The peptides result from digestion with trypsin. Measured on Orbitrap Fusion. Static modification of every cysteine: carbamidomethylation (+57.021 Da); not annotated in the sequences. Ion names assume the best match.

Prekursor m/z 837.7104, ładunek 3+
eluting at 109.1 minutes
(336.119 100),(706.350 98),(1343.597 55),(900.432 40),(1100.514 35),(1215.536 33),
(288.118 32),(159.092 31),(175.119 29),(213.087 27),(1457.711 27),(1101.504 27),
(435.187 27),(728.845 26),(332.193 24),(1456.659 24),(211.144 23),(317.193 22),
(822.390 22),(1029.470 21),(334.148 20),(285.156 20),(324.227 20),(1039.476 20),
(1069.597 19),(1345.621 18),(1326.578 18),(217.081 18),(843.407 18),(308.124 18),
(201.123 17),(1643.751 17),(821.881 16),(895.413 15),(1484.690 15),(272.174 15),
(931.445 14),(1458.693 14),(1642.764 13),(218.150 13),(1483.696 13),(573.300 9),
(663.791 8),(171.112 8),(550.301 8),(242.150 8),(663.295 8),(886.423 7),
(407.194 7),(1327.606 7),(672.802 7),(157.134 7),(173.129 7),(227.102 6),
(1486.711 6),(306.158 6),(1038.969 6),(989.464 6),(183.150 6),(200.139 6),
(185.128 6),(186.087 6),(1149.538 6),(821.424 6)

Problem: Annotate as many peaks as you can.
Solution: 175.12 -> y1, 317.19 -> y3, 706.35 -> y6, 843.41 -> y7, 900.43 -> y8, 1029.47 -> y9, 1100.51 -> y10, 1215.54 -> y11, 1343.60 -> y12, 728.85 -> y13^2, 1642.76 -> y14, 821.88 -> y14^2, 895.41 -> y15^2, 1038.97 -> y18^2, 336.12 -> b3, 435.19 -> b4, 1326.58 -> y12-17, 663.30 -> y12-18^2, 663.79 -> y12-17^2, 886.42 -> y15-18^2, 308.12 -> a3, 407.19 -> a4, 173.13 -> internal-VT-28, 201.12 -> internal-VT, 217.08 -> internal-TD, 242.15 -> internal-IQ, 288.12 -> internal-TDA, 159.09 -> Imm-W

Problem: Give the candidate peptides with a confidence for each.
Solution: DGYVTDAFWIQDAEGHPYEAAR
Certainty: 99%

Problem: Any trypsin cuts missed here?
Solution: None were missed.